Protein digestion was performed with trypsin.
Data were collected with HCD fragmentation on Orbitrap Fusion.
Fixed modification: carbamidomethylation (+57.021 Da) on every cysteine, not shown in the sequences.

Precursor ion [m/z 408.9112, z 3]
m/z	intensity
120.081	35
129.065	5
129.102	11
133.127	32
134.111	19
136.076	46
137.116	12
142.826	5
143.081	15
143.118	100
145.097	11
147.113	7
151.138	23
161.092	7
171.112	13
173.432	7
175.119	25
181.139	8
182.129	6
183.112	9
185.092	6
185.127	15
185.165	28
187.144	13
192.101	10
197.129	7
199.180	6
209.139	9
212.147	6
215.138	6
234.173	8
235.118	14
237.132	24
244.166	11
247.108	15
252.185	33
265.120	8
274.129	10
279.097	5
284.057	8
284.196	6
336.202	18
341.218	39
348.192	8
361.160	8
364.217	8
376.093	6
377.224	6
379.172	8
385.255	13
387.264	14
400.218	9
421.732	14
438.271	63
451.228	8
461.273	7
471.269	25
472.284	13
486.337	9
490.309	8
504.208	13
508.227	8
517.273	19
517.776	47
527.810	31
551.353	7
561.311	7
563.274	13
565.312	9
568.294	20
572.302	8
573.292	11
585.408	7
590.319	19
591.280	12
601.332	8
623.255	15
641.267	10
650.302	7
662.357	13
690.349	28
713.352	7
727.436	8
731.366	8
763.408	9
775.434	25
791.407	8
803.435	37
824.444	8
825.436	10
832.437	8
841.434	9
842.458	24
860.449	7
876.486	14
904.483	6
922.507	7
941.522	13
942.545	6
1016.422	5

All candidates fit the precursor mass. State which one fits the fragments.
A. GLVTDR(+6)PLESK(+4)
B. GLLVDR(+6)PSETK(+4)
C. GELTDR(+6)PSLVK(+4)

The answer is B, GLLVDR(+6)PSETK(+4).

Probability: 0.99
Fragment annotation: 133.127 y1-H2O | 134.111 y1-NH3 | 143.118 a2 | 151.138 y1 | 171.112 b2 | 234.173 y2-H2O | 252.185 y2 | 284.196 b3 | 364.217 y6 2+ | 377.224 internal-VDR(+6) | 421.732 y7 2+ | 451.228 y4-NH3 | 471.269 y8 2+ | 490.309 internal-LVDR(+6) | 527.810 y9 2+ | 565.312 y5 | 727.436 y6 | 824.444 y7-H2O | 825.436 y7-NH3 | 842.458 y7 | 941.522 y8